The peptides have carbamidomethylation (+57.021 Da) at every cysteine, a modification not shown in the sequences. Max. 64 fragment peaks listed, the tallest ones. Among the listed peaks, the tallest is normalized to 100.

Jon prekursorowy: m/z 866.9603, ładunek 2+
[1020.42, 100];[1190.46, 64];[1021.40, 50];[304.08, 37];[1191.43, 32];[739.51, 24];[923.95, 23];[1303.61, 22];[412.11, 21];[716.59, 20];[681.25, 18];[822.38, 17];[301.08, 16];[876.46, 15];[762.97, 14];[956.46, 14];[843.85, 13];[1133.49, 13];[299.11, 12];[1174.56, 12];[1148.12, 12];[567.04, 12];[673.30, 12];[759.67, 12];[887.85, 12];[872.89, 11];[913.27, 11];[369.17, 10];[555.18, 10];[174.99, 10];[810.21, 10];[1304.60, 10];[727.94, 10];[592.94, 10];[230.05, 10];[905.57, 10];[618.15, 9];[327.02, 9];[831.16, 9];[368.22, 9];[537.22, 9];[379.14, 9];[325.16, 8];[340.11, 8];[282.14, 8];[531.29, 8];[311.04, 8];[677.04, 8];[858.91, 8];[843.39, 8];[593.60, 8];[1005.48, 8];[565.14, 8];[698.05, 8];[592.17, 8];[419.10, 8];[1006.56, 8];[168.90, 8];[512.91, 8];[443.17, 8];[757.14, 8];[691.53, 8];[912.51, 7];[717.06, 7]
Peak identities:
y1: 174.99
a3: 301.08
y2: 304.08
b3-H2O: 311.04
b4-H2O: 412.11
y3: 419.10
y5: 681.25
y6: 810.21
b9-H2O: 905.57
y8: 1020.42
y8 13C: 1021.40
y9: 1133.49
y10: 1190.46
y10 13C: 1191.43
y11: 1303.61
y11 13C: 1304.60
Top hit: LSQTLGLPLEYVDER 99%
Modifications: none | Calculated monoisotopic mass: 1731.9043 Da | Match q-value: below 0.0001 | Protein: Putative pre-16S rRNA nuclease (Tery_4379, Q10WK5) | Taxon: Trichodesmium erythraeum | Observed mass: 1731.906 Da

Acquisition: Source organism: Trichodesmium erythraeum IMS101. The sample: strain: IMS101. Proteolytic enzyme: trypsin. MS instrument: Orbitrap Fusion. The fragment scans are low resolution (about ±0.5 m/z).